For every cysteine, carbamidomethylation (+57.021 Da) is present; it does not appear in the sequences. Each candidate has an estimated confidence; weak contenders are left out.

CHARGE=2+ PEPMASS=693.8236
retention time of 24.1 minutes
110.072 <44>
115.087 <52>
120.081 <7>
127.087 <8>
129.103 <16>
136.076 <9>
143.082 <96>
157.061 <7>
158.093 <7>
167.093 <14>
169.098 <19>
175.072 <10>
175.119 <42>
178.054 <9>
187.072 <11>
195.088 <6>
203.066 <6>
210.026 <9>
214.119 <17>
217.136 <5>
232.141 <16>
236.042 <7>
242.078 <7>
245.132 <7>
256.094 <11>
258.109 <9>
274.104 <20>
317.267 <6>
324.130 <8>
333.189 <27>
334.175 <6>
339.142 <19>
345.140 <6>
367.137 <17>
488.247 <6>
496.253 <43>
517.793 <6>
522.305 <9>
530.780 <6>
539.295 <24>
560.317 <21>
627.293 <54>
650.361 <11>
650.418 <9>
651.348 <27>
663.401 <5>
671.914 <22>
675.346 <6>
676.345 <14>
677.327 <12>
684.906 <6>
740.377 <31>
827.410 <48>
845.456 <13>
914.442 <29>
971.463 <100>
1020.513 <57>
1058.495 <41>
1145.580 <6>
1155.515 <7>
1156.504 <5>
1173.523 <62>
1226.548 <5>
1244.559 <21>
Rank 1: AAAN[Deamidated]SGSSLMYTGR
Estimated probability: 99%
Competing matches: none found
Modified residues: deamidation on N4; Elemental formula: C56H91N17O22S; Calculated monoisotopic mass: 1385.6245 Da; Intensity explained: 63%; Cleavages seen: 12 of 13; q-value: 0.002; From protein: Short chain amide porin (NITINOP_3364, A0A0S4KWX2); Neutral mass: 1385.633 Da; Residues whose order the peaks leave open: none
Annotation: 115.087: a2 | 136.076: immonium Y | 143.082: b2 | 157.061: internal-SS-H2O | 158.093: y1-NH3 | 175.072: internal-SS | 175.119: y1 | 187.072: internal-AN[Deamidated] | 203.066: internal-N[Deamidated]S | 214.119: b3 | 217.136: internal-LM-CO | 232.141: y2 | 245.132: internal-LM | 256.094: internal-AN[Deamidated]S-H2O | 258.109: internal-AAN[Deamidated] | 274.104: internal-AN[Deamidated]S | 333.189: y3 | 345.140: internal-AAN[Deamidated]S | 496.253: y4 | 627.293: y5 | 740.377: y6 | 827.410: y7 | 914.442: y8 | 971.463: y9 | 1058.495: y10 | 1156.504: y11-NH3 | 1173.523: y11 | 1226.548: y12-H2O | 1244.559: y12

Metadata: Sample: Candidatus Nitrospira inopinata. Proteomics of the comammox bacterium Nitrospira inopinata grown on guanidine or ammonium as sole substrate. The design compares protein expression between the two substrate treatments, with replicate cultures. The peptides result from digestion with trypsin. Instrument used: Q Exactive HF. Fragmentation used: HCD.